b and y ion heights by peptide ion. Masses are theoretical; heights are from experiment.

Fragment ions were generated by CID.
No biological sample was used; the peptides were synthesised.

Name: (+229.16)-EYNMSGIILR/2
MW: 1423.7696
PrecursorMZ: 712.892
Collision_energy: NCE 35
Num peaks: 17
288.203 71 y2
359.213 428 b1
401.287 89 y3
514.371 54 y4
522.276 232 b2
571.393 178 y5
636.319 482 b3
658.425 500 y6
767.360 339 b4
789.465 232 y7
854.392 250 b5
903.508 392 y8
911.413 999 b6
1024.497 999 b7
1066.571 874 y9
1137.581 678 b8
1250.665 410 b9

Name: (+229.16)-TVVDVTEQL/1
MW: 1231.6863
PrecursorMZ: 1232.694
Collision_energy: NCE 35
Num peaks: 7
430.286 90 b2
529.355 150 b3
644.382 889 b4
743.450 490 b5
844.498 330 b6
973.540 679 b7
1101.599 999 b8

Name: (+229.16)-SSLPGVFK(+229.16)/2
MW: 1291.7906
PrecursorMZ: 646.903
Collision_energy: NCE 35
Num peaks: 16
317.202 40 b1
376.276 240 y1
388.747 10 y5++
404.234 210 b2
488.805 380 y7++
517.318 480 b3
523.344 210 y2
614.371 260 b4
622.413 70 y3
671.393 20 b5
679.434 70 y4
770.461 170 b6
776.487 999 y5
889.571 140 y6
917.529 90 b7
976.603 80 y7

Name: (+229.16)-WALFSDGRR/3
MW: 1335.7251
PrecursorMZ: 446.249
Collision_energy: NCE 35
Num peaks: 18
175.119 120 y1
194.624 999 y3++
252.138 40 y4++
295.654 80 y5++
331.220 10 y2
369.188 80 y6++
388.242 60 y3
416.250 40 b1
425.730 40 y7++
461.249 40 y8++
487.287 200 b2
503.268 30 y4
581.814 160 b8++
590.300 240 y5
600.371 350 b3
737.369 20 y6
747.439 80 b4
949.498 380 b6